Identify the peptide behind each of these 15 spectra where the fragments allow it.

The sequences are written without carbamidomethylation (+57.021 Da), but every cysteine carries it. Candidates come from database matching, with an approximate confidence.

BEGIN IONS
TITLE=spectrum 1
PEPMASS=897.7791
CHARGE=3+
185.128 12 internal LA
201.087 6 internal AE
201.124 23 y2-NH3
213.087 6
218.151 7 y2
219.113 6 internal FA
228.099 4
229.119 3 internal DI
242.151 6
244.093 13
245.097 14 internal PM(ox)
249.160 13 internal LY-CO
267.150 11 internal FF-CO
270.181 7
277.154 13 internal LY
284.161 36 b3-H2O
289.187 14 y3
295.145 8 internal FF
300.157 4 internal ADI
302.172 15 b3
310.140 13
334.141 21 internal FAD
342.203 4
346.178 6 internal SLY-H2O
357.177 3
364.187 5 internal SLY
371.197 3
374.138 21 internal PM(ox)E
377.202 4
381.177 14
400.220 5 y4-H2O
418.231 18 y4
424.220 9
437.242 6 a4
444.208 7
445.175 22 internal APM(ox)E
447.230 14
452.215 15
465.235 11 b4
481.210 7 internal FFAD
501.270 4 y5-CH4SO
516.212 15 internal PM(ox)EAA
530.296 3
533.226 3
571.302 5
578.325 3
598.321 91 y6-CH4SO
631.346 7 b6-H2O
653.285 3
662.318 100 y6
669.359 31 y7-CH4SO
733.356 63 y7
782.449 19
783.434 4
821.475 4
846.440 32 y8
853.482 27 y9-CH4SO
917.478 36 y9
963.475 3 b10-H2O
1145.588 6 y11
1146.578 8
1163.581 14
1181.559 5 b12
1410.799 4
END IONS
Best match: TSLYLASSASAEFFADIALAPM(ox)EAAK - 0.90
Backbone bonds with an ion: 11 of 25
From protein: Solute carrier family 25 member 3 (Slc25a3, Q8VEM8)
Protein positions: 157-182
Observed mass: 2690.315 Da

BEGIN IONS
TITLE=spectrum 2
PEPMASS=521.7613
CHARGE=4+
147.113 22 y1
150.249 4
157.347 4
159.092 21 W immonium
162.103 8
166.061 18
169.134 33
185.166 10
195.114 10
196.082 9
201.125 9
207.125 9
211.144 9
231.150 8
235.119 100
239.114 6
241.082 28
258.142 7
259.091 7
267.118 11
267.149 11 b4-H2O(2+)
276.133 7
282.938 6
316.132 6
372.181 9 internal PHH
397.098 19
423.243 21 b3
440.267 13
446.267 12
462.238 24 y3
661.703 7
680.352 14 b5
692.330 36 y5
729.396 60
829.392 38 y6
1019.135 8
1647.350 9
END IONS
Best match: KFFQEEVIPHHTEWEK - 0.90
Backbone bonds with an ion: 6 of 15
From protein: Long-chain specific acyl-CoA dehydrogenase, mitochondrial (Acadl, P51174)
Protein positions: 66-81
Observed mass: 2083.016 Da

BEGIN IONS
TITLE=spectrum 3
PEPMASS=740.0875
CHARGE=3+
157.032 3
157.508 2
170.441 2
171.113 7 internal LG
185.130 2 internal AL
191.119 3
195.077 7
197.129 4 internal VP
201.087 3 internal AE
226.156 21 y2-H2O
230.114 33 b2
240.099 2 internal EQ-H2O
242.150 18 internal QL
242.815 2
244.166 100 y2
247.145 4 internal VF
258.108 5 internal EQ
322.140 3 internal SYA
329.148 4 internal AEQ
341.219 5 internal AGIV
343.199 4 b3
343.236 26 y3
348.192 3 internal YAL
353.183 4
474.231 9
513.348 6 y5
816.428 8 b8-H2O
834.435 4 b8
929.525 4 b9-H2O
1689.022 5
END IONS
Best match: TQLSYALGIVFAEQIAGIVPK - 0.90
Backbone bonds with an ion: 6 of 20
From protein: Ubiquinone biosynthesis O-methyltransferase, mitochondrial (Coq3, Q8BMS4)
Protein positions: 257-277
Observed mass: 2217.241 Da

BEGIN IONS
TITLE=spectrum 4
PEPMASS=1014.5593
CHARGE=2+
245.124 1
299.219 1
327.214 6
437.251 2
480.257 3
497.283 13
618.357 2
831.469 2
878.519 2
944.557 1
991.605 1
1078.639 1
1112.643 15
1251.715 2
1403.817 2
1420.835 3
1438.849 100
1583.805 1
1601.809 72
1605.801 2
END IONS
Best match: GLGLKVKIGYYLPCYQR - 0.60
Observed mass: 2027.104 Da

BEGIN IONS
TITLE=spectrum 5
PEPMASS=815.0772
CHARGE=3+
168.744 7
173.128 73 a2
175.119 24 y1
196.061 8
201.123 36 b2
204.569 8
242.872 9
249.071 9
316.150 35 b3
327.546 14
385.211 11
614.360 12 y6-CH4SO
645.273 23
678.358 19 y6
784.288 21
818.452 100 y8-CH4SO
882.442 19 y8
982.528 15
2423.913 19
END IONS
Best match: TVDIGVVTAEDALNYGFSGVM(ox)LR - 0.60
Observed mass: 2442.210 Da

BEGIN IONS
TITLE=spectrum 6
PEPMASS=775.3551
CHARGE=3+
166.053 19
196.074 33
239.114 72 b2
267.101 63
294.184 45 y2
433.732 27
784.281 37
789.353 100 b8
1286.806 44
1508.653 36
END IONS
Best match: THSYGTAAMGCVYM(ox)GTAAALFK - 0.50; THSYGTAAM(ox)GCVYMGTAAALFK - 0.05
Too few site-determining ions to place the modification firmly.
Observed mass: 2323.043 Da

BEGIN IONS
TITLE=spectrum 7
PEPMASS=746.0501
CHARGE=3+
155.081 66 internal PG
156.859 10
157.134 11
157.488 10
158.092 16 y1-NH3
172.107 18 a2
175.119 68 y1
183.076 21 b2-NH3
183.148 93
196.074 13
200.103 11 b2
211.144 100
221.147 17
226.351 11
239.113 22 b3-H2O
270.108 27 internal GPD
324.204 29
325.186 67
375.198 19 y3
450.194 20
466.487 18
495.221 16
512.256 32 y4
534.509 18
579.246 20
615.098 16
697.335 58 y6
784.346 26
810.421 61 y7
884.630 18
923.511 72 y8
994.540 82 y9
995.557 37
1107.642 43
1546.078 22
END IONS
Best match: QAGIEPGPDTYLALLNAHAER - 0.90
Backbone bonds with an ion: 8 of 20
From protein: Leucine-rich PPR motif-containing protein, mitochondrial (Lrpprc, Q6PB66)
Protein positions: 259-279
Observed mass: 2235.128 Da

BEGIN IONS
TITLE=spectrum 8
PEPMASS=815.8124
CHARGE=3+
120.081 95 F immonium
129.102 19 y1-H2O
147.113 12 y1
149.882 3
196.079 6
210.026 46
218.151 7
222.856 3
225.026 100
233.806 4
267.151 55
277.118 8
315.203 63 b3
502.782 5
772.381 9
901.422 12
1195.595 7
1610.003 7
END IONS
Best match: KSVVGFVELTIFPTVANLNRIK - 0.60
Observed mass: 2444.415 Da

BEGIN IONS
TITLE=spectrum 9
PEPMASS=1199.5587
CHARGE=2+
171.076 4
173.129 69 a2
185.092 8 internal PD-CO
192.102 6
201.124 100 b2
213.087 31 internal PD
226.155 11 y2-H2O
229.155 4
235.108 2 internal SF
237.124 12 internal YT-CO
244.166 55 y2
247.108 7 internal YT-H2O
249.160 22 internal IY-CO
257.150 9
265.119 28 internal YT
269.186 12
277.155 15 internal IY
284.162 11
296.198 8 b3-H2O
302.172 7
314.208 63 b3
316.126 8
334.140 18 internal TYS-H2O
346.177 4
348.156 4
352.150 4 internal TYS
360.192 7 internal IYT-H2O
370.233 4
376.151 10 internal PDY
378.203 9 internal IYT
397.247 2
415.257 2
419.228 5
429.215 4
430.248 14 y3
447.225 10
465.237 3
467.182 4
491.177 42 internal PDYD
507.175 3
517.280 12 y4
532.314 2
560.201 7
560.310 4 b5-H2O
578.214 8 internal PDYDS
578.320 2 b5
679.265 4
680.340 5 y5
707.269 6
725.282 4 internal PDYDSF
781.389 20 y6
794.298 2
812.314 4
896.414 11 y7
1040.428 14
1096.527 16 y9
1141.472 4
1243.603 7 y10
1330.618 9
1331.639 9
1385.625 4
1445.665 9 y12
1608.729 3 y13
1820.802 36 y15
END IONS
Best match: SLIYTPDYDSFSLDTYSWPK - 0.98
Backbone bonds with an ion: 13 of 19
From protein: NADP-dependent malic enzyme, mitochondrial (Me3, Q8BMF3)
Protein positions: 577-596
Observed mass: 2397.103 Da

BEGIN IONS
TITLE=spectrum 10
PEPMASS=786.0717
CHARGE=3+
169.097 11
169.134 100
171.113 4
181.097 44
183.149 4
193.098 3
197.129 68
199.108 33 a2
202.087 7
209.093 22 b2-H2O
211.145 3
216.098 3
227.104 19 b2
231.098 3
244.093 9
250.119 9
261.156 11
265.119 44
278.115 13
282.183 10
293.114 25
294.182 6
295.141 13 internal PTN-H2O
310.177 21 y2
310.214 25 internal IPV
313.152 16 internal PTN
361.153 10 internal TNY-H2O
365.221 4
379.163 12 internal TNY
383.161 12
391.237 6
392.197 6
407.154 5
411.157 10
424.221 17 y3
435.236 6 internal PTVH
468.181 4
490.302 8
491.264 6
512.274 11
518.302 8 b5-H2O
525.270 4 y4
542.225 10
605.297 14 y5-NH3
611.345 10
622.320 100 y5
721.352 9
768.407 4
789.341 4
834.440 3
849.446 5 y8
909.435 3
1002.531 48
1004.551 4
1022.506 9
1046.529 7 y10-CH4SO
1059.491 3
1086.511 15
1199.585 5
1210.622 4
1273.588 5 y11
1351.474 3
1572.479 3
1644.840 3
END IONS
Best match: EPIPVLPTVHYNM(ox)GGIPTNYK - 0.90
Backbone bonds with an ion: 7 of 20
From protein: Succinate dehydrogenase [ubiquinone] flavoprotein subunit, mitochondrial (Sdha, Q8K2B3)
Protein positions: 398-418
Observed mass: 2355.193 Da

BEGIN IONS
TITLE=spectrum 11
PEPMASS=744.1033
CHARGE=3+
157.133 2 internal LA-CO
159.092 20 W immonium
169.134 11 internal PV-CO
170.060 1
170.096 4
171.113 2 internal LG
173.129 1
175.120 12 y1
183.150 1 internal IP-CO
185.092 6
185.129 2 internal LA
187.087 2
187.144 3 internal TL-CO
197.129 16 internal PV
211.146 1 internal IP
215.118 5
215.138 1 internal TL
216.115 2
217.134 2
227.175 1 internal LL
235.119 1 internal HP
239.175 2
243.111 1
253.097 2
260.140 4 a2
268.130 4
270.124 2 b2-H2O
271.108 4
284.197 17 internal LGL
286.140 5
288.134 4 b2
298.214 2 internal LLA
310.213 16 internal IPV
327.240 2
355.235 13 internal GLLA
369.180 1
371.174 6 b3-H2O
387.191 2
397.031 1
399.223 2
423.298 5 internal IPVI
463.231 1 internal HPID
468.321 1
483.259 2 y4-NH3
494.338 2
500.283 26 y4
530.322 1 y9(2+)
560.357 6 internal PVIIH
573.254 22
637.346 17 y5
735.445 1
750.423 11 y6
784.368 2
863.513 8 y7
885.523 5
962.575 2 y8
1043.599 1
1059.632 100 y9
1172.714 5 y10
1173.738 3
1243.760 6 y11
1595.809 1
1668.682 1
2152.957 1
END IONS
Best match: WTTTTLGLLAIPVIIHPIDR - 0.99
Backbone bonds with an ion: 10 of 19
From protein: Mitochondrial fission process protein 1 (Mtfp1, Q9CRB8)
Protein positions: 124-143
Observed mass: 2229.288 Da

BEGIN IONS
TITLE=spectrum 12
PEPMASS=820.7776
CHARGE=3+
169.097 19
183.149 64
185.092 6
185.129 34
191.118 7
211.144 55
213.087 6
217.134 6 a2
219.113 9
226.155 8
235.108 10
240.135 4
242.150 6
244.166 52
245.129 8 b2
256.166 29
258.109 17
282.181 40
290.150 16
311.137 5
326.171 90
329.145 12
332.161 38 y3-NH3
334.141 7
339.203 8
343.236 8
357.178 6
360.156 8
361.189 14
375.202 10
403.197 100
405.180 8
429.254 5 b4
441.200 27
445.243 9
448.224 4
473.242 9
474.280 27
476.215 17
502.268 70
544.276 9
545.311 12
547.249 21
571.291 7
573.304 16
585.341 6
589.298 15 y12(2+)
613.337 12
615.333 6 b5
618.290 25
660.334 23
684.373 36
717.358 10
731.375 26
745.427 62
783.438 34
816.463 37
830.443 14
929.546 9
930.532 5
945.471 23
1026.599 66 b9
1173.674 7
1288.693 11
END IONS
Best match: MLALWLVAQSLGAPNGPVVHGSSR - 0.60
Observed mass: 2459.311 Da

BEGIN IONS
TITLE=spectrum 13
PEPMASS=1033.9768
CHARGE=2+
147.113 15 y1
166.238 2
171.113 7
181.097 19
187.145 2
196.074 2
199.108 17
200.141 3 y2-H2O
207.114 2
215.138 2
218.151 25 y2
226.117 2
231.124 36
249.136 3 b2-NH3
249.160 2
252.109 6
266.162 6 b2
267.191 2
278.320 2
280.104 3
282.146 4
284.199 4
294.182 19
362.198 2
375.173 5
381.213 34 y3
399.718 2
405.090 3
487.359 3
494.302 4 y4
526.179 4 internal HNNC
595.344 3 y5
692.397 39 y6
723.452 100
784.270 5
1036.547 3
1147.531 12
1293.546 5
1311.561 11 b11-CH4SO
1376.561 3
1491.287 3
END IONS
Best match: KHNNCM(ox)AECLTPTIYAK - 0.90
Backbone bonds with an ion: 7 of 16
From protein: Creatine kinase S-type, mitochondrial (Ckmt2, Q6P8J7)
Protein positions: 59-75
Observed mass: 2065.939 Da

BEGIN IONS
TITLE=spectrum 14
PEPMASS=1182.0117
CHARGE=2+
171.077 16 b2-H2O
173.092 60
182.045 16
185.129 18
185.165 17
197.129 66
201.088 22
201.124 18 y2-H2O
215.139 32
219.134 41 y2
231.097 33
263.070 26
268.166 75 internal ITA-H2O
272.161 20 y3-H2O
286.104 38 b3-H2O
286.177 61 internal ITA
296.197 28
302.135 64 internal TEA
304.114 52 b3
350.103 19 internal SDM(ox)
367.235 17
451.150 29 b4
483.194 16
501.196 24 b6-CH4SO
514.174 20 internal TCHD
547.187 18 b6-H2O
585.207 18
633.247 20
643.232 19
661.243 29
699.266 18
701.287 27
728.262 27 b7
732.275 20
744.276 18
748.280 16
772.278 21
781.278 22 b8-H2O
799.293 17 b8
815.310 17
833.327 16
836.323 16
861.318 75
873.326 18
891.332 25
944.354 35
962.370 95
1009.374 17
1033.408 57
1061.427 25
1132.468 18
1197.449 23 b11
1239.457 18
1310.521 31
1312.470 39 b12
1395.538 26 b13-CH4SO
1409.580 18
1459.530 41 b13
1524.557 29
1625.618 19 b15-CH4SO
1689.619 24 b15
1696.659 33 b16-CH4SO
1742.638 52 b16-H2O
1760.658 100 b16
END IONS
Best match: TSDM(ox)GGYATCHDFTEAVITALS - 0.90
Backbone bonds with an ion: 10 of 21
From protein: Isocitrate dehydrogenase [NAD] subunit, mitochondrial (Idh3b, A0A668KL51)
Protein positions: 359-380
Observed mass: 2362.009 Da

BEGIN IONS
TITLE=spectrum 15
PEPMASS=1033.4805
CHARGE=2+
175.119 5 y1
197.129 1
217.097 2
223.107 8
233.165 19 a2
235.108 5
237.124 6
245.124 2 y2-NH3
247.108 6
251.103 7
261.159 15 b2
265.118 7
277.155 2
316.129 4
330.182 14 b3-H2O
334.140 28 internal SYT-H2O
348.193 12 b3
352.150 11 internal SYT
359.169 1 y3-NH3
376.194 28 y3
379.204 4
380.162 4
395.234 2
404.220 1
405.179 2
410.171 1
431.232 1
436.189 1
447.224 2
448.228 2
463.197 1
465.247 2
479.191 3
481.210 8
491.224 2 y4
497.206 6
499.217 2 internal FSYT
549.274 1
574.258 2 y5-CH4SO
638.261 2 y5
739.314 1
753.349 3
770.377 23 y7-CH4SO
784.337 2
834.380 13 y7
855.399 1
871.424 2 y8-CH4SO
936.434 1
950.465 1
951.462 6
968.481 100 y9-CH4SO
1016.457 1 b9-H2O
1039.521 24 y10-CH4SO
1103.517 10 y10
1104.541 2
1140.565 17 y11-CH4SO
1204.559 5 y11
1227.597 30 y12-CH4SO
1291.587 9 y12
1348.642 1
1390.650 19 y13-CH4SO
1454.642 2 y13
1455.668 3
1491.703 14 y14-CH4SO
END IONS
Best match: LFSYTYSTAPTPVM(ox)DNSR - 0.99
Backbone bonds with an ion: 11 of 17
From protein: [Pyruvate dehydrogenase (acetyl-transferring)] kinase isozyme 4, mitochondrial (Pdk4, O70571)
Protein positions: 306-323
Observed mass: 2064.946 Da

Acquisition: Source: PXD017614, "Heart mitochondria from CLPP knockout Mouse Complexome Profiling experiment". Derived from Mus musculus. The sample was digested using trypsin. Mass spectrometer used: Q Exactive. Charge deconvolution was applied to those fragments whose charge was readable.